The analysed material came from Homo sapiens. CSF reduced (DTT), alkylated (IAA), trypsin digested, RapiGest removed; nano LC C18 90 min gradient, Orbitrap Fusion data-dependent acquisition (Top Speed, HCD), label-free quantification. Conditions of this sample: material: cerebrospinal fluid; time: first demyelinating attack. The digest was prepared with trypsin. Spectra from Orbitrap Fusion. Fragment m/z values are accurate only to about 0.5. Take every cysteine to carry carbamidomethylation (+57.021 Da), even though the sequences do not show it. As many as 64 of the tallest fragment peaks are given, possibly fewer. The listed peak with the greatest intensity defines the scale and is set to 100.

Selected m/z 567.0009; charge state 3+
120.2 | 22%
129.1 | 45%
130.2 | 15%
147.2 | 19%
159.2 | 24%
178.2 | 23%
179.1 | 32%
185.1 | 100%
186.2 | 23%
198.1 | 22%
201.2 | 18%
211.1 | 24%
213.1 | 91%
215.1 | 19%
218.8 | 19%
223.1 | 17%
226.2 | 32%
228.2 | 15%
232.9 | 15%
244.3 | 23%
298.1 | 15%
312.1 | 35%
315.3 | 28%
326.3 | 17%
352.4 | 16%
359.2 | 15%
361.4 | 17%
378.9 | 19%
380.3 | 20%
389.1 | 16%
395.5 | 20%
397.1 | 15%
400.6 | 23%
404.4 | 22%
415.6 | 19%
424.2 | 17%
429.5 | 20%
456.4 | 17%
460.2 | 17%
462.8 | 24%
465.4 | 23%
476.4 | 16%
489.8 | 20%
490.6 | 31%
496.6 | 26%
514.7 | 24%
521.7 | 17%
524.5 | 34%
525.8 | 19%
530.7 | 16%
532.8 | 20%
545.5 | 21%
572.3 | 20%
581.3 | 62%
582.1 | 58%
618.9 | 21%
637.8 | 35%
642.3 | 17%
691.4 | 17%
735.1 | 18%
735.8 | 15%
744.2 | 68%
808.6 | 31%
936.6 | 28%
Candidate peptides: {"VIVLLPQKTWSSATR": "high, 99%"}
Chemical formula: C78H131N21O21
Theoretical neutral mass: 1697.9828 Da
Mass error: -1.2 ppm
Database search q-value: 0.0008
Protein match: Reelin (RELN, P78509)
Location: 994-1008
Taxon: Homo sapiens
Precursor neutral mass: 1697.981 Da
Stretches of unproven order: V1-I2, T9-R15
Peak identities: 185.1 -> a2+, 213.1 -> b2+, 744.2 -> y13++, 581.3 -> y10++, 312.1 -> b3+, 637.8 -> y11++, 808.6 -> y7+, 936.6 -> y8+, 159.2 -> Imm-W, 532.8 -> y9++